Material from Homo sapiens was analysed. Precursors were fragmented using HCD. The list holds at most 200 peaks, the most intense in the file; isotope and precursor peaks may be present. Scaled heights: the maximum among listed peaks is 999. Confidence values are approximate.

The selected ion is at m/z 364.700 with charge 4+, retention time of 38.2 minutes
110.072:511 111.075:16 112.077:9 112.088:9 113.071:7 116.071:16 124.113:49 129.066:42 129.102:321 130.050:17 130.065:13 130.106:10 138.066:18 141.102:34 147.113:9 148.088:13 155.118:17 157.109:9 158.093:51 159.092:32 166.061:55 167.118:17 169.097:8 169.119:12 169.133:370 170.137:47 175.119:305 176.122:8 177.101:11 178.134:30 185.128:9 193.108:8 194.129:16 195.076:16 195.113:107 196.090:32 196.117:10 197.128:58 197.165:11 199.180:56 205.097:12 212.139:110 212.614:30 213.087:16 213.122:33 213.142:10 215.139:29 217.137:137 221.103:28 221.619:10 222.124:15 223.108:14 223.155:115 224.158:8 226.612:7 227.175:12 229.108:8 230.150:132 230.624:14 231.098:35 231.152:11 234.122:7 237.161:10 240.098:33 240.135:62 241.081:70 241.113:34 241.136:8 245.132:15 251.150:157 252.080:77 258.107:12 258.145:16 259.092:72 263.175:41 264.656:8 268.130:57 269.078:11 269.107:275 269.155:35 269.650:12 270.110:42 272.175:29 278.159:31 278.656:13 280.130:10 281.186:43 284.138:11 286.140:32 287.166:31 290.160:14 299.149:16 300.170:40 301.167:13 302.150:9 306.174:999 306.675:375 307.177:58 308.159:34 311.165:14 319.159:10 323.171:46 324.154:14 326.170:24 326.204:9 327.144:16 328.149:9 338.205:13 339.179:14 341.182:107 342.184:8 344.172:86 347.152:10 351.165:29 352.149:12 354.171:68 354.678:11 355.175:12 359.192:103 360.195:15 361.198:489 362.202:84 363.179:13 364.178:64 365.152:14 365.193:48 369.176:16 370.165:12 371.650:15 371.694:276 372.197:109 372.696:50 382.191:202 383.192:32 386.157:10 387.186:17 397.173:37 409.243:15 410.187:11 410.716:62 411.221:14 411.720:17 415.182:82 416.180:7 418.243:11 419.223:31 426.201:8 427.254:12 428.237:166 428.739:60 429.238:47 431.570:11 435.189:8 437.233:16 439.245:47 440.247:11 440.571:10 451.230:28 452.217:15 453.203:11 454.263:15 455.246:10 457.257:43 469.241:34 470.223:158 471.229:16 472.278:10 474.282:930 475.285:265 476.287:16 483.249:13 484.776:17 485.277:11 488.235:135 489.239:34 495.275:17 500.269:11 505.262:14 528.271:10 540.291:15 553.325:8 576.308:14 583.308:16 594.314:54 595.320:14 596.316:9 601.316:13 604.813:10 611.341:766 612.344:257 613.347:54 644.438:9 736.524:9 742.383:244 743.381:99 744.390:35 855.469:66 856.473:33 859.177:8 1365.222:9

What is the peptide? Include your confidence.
{"TKEEILMHLWR": "near certain, 99%"}

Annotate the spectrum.
110.07 → Imm-H
111.08 → Imm-H iso1
112.09 → Imm-R-NH3
157.11 → y1-H2O
158.09 → y1-NH3
159.09 → Imm-W
175.12 → y1
176.12 → y1 iso1
199.18 → internal IL-CO
212.14 → b2-H2O
213.12 → b2-NH3
217.14 → internal LM-CO
223.16 → internal HL-CO
224.16 → internal HL-CO iso1
227.18 → internal IL
230.15 → b2
231.10 → internal EE-CO
231.15 → b2 iso1
240.14 → internal KE-H2O
241.08 → internal EE-H2O
241.11 → internal MH-CO
241.14 → internal KE-H2O iso1
245.13 → internal LM
251.15 → internal HL
258.15 → internal KE
259.09 → internal EE
269.11 → internal MH
270.11 → internal MH iso1
272.18 → internal LW-CO
300.17 → internal LW
306.17 → y4²⁺
306.68 → y4²⁺ iso1
307.18 → y4²⁺ iso2
341.18 → b3-H2O
342.18 → b3-H2O iso1
344.17 → y2-NH3
359.19 → b3
360.20 → b3 iso1
361.20 → y2
362.20 → y2 iso1
369.18 → internal KEE-H2O
371.69 → y5²⁺
372.20 → y5²⁺ iso1
372.70 → y5²⁺ iso2
382.19 → internal LMH
383.19 → internal LMH iso1
387.19 → internal KEE
428.24 → y6²⁺
428.74 → y6²⁺ iso1
429.24 → y6²⁺ iso2
437.23 → internal HLW
457.26 → y3-NH3
470.22 → b4-H2O
471.23 → b4-H2O iso1
474.28 → y3
475.29 → y3 iso1
476.29 → y3 iso2
484.78 → y7²⁺
485.28 → y7²⁺ iso1
488.24 → b4
489.24 → b4 iso1
495.28 → internal ILMH
500.27 → internal KEEI
540.29 → y8-H2O²⁺
583.31 → b5-H2O
594.31 → y4-NH3
595.32 → y4-NH3 iso1
601.32 → b5
604.81 → y9-H2O²⁺
611.34 → y4
612.34 → y4 iso1
613.35 → y4 iso2
742.38 → y5
743.38 → y5 iso1
744.39 → y5 iso2
855.47 → y6
856.47 → y6 iso1

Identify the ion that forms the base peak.
The identity of the m/z 306.174 peak is y4²⁺: the last 4 residues (HLWR), charge 2+.

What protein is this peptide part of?
Beta-Ala-His dipeptidase (CNDP1, Q96KN2), residues 333 to 343.